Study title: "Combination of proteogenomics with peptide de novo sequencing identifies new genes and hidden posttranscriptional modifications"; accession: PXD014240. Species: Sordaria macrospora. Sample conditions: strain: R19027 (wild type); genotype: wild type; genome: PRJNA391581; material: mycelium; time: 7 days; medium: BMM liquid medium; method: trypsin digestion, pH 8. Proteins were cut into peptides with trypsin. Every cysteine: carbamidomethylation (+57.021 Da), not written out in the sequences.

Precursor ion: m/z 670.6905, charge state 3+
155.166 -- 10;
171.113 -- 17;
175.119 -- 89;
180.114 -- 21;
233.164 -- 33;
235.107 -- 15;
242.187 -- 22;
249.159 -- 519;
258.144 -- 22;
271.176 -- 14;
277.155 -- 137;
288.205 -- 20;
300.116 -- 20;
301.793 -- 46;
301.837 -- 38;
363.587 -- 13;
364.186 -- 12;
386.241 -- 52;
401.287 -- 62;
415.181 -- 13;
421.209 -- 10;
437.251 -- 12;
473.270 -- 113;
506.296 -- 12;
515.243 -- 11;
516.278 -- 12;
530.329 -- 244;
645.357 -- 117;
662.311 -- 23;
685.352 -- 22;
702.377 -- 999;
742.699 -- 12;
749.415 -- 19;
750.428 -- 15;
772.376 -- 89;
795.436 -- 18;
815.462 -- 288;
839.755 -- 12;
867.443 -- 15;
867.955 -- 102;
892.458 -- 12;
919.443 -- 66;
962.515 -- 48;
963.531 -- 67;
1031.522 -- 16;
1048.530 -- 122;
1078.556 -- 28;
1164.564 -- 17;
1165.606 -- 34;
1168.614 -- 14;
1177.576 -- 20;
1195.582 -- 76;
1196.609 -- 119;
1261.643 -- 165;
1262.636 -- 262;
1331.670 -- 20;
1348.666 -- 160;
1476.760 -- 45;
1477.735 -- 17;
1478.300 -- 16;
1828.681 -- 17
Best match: YLSGLKSPSDFLGDELLR
P(correct): 99%
Mods: none | Molecular formula: C91H144N22O29 | Calculated monoisotopic mass: 2009.0470 Da | Precursor error: +1.3 ppm | Cleavages seen: 14 of 17 | Protein: Hemerythrin-like domain-containing protein (SMACR_01557, A0A8S8ZWT3) | Position in protein: 158-175 | Observed mass: 2009.050 Da | Residues whose order the peaks leave open: Y1-L2, P8-D10
What each peak is:
175.119 → y_1
288.205 → y_2
401.287 → y_3
530.329 → y_4
645.357 → y_5
702.377 → y_6
815.462 → y_7
1261.643 → y_11
1348.666 → y_12
1476.760 → y_13
795.436 → y_14++
277.155 → b_2
364.186 → b_3
421.209 → b_4
749.415 → b_7
1048.530 → b_10
271.176 → y_2-NH3
685.352 → y_6-NH3
516.278 → b_5-H2O
1177.576 → b_11-H2O
249.159 → a_2
171.113 → int. GL
242.187 → int. LK
258.144 → int. LSG
300.116 → int. PSD
386.241 → int. SGLK
415.181 → int. LGDE